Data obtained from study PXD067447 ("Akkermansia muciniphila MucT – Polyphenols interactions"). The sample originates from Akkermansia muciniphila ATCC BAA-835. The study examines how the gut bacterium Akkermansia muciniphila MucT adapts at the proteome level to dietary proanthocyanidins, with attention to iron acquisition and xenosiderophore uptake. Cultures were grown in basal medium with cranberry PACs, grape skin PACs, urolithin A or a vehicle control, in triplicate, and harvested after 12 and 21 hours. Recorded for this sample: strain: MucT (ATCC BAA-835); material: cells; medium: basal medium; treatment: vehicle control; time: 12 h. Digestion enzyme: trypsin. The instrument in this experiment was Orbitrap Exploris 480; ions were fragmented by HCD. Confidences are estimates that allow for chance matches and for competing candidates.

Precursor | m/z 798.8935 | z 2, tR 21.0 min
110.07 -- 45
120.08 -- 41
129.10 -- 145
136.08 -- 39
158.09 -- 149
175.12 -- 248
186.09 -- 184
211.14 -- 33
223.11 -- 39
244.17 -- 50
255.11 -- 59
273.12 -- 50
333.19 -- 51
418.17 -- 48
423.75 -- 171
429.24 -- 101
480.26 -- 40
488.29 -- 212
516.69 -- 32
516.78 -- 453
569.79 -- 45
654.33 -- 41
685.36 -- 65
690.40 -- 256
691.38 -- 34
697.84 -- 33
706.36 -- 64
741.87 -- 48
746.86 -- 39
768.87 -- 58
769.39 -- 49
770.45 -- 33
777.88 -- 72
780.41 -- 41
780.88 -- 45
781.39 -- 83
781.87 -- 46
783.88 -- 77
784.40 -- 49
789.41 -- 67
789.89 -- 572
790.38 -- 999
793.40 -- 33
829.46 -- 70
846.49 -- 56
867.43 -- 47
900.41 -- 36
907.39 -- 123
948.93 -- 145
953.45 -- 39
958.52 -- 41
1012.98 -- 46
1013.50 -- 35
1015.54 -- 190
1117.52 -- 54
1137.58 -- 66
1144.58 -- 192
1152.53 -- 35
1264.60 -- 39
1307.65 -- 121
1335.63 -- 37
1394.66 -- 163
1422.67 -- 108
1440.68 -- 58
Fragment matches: 175.12 -> y1 +R, 333.19 -> y3 +AS, 480.26 -> y4 +F, 690.40 -> y6 +PL, 846.49 -> y7 +R, 423.75 -> y7(2+), 516.78 -> y9(2+) +GE, 706.36 -> y12(2+) +SYE, 741.87 -> y13(2+) +A, 186.09 -> b2 +NA, 273.12 -> b3 +S, 907.39 -> b8, 1117.52 -> b10 +PL, 1264.60 -> b11 +F, 1335.63 -> b12 +A, 1422.67 -> b13 +S, 829.46 -> y7-NH3, 958.52 -> y8-NH3, 1015.54 -> y9-NH3, 1144.58 -> y10-NH3, 1307.65 -> y11-NH3, 654.33 -> y11-NH3(2+), 1394.66 -> y12-NH3, 697.84 -> y12-NH3(2+), 255.11 -> b3-H2O, 418.17 -> b4-H2O, 158.09 -> a2, 789.89 -> p-H2O(2+), 790.38 -> p-NH3(2+), 211.14 -> int PL, 120.08 -> imm F, 136.08 -> imm Y
Sequence: NASYEGERPLFASR [99%]
PTMs: none
Chemical formula: C69H105N21O23
Theoretical neutral mass: 1595.7692 Da
Error: +2.0 ppm
Matched intensity: 71%
Cleavages seen: 10 of 13
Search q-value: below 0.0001
Source protein: DUF3737 domain-containing protein (Amuc_1797, B2UN04)
Residues: 8-21
Species: Akkermansia muciniphila